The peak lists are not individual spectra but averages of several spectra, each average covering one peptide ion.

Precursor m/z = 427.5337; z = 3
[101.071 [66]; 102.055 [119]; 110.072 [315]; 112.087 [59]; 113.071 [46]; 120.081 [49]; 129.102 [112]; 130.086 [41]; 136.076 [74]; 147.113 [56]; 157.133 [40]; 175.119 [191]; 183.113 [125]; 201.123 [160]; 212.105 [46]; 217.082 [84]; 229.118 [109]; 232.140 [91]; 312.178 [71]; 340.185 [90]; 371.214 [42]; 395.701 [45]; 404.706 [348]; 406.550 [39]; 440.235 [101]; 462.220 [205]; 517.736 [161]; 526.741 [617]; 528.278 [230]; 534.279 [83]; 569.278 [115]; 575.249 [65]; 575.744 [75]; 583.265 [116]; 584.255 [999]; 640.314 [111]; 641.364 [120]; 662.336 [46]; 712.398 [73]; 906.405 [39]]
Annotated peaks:
m/z 175.12: y1 +R
m/z 232.14: y2 +G
m/z 340.19: y5^2+ +QYR
m/z 404.71: y6^2+ +E
m/z 462.22: y7^2+ +D
m/z 526.74: y8^2+ +E
m/z 584.26: y9^2+ +D
m/z 229.12: b2 +LD
m/z 371.21: y3-17
m/z 534.28: y4-17
m/z 662.34: y5-17
m/z 395.70: y6-18^2+
m/z 906.41: y7-17
m/z 517.74: y8-18^2+
m/z 575.25: y9-18^2+
m/z 575.74: y9-17^2+
m/z 201.12: a2
m/z 101.07: immonium Q
m/z 102.06: immonium E
m/z 112.09: immonium R-17
m/z 136.08: immonium Y
Top candidate: LDEDEQYRGR
Assignment confidence: near certain
Modified residues: none
Molecular formula: C52H81N17O21
Calculated mass: 1279.5793 Da
Matched intensity: 66%
Bond coverage: 7 of 9
Protein: Outer membrane protein assembly factor BamC (bamC, P0A903)
Protein positions: 151-160
Protein's organism: Escherichia coli

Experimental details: Taxonomy: Escherichia coli. The fragments were produced by HCD.